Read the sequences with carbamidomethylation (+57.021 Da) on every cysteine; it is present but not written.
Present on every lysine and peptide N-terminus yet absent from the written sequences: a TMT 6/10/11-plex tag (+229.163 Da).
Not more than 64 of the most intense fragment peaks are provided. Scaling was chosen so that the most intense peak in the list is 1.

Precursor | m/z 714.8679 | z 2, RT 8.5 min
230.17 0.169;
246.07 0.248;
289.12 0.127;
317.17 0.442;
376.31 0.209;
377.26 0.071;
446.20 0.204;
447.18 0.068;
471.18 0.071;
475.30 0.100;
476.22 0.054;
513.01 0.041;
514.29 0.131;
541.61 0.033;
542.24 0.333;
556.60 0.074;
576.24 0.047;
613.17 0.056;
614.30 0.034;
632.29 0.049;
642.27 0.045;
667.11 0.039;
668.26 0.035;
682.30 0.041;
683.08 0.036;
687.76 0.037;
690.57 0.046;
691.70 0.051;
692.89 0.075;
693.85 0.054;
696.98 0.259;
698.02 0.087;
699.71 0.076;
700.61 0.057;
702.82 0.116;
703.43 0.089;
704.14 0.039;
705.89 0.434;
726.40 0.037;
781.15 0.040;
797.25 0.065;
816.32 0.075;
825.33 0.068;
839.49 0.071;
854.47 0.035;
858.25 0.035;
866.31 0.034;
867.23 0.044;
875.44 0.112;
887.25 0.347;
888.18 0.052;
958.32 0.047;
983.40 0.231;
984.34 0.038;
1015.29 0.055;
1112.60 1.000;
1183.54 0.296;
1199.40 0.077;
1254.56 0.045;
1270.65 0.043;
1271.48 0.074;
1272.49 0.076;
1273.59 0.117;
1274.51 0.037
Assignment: SPGAPSAGEAEAR
Match probability: 0.99
Close rivals: nothing close
Chemical formula: C56[13C]4H98N17[15N]O22
Calculated mass: 1427.7208 Da
Share of listed intensity explained: 60%
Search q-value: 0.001
From protein: NHS-like protein 1 (NHSL1, Q5SYE7)
Location: 1167-1179
Measured neutral mass: 1427.721 Da
Residues whose order the peaks leave open: P2-G3, P5-S6, A10-E11
Peak assignments:
y2	246.07
y4	446.20
y6	632.29
y7	703.43
y9	887.25
y10	958.32
y12	1112.60
b1	317.17
b3	471.18
b4	542.24
b6	726.40
b7	797.25
b8	854.47
b9	983.40
b11	1183.54
b12	1254.56
a1	289.12
a4	514.29
precursor-H2O^2	705.89
y4+i	447.18
y9+i	888.18
b9+i	984.34

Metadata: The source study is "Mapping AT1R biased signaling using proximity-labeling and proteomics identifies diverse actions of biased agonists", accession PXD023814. In terms of species, the sample is from Homo sapiens. Sample details: material: cells (streptavidin-enriched proximity-labeled proteins); genotype: doxycycline-inducible AT1R-APEX overexpression; extract: biotin-streptavidin enrichment; method: TMT multiplexed labeling, Orbitrap. For digestion, trypsin was used. Fragmentation = CID. Fragments were measured at unit resolution, so match them within 0.5 m/z.